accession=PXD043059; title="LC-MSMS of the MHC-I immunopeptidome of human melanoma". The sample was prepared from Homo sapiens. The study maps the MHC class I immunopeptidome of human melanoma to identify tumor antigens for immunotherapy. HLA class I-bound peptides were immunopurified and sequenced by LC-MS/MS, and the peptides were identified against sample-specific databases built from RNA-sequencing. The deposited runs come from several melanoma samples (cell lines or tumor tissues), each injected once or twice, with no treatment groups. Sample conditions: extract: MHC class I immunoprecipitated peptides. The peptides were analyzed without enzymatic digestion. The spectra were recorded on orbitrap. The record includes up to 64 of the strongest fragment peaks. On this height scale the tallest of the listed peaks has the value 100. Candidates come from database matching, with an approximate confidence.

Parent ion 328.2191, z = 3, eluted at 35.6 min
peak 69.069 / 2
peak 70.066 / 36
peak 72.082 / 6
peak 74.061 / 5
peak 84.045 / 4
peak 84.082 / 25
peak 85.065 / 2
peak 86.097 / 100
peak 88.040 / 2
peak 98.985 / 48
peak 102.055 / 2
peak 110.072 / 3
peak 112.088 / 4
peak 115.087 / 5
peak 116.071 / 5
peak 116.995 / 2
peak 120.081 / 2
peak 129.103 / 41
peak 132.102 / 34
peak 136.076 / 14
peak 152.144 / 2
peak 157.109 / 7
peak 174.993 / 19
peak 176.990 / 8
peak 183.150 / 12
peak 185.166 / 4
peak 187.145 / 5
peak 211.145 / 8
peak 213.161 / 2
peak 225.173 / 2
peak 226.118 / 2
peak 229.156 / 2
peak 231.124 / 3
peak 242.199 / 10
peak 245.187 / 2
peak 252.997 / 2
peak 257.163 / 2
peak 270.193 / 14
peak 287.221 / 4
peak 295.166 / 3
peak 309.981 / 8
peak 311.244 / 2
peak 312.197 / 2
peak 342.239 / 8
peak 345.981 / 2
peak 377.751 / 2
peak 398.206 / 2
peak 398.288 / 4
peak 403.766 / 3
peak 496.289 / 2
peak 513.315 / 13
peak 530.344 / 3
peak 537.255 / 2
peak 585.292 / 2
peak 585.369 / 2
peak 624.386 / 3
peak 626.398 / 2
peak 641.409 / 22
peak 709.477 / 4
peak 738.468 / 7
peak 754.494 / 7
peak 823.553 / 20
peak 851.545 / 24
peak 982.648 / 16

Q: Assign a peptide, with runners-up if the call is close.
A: RLKDKPLL (confident, 99%)

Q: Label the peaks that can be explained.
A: 70.066 = imm(P), 84.082 = imm(K-NH3), 86.097 = imm(L/I), 88.040 = imm(D), 112.088 = imm(R-NH3), 132.102 = y1, 183.150 = internal PL-CO, 211.145 = internal PL, 242.199 = a2, 245.187 = y2, 257.163 = b4++, 270.193 = b2, 342.239 = y3, 398.288 = b3, 496.289 = b4-NH3, 513.315 = b4, 585.369 = y5, 624.386 = b5-NH3, 641.409 = b5, 738.468 = b6, 823.553 = a7, 851.545 = b7, 982.648 = precursor

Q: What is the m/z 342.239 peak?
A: What appears at m/z 342.239 is y3, namely the last 3 residues (PLL), charge 1+.

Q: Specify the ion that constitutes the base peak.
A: The peak at m/z 86.097 is the ion imm(L/I), which here means the immonium ion of leucine or isoleucine.